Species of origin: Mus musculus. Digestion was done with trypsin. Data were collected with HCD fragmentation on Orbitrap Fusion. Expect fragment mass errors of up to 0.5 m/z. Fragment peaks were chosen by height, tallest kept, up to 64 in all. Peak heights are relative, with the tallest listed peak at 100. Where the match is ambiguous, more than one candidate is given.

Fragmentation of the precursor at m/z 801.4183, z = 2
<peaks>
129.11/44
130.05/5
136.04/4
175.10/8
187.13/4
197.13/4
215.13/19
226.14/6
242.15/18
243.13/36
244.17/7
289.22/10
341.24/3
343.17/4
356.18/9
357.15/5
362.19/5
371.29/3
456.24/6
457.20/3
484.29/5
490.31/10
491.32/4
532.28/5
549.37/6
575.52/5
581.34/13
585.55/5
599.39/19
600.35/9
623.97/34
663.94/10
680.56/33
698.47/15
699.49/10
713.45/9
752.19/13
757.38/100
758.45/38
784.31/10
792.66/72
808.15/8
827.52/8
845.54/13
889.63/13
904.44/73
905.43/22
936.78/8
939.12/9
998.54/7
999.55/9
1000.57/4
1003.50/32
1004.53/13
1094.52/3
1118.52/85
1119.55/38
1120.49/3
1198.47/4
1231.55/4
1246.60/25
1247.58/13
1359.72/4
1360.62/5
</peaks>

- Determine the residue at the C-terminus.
  The residue is arginine (R).

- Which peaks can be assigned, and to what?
  175.10 is y1 +R; 289.22 is y3 +GG; 532.28 is y5 +NE; 757.38 is y7 +PQ; 904.44 is y8 +F; 1003.50 is y9 +V; 1118.52 is y10 +D; 1246.60 is y11 +K; 623.97 is y11²⁺; 1359.72 is y12 +L; 680.56 is y12²⁺; 243.13 is b2 +EL; 356.18 is b3 +L; 484.29 is b4 +K; 599.39 is b5 +D; 698.47 is b6 +V; 845.54 is b7 +F; 226.14 is b2-NH3; 581.34 is b5-H2O; 827.52 is b7-H2O; 456.24 is a4; 215.13 is a2 or y2-NH3; 792.66 is precursor-H2O²⁺; 600.35 is b5 iso1; 758.45 is y7 iso1; 905.43 is y8 iso1; 1004.53 is y9 iso1; 1119.55 is y10 iso1; 1247.58 is y11 iso1

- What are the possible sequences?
  1. ELLKDVFPQNEGGR (prob. 0.99)

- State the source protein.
  LINE-1 type transposase domain-containing protein 1 (L1td1, Q587J6), residues 271 to 284.

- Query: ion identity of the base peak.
  The annotation at m/z 757.38 is y7, which stands for the last 7 residues (PQNEGGR), charge 1+.

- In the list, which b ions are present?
  b2, b3, b4, b5, b6 and b7.

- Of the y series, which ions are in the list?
  y1, y3, y5, y7, y8, y9, y10, y11 and y12.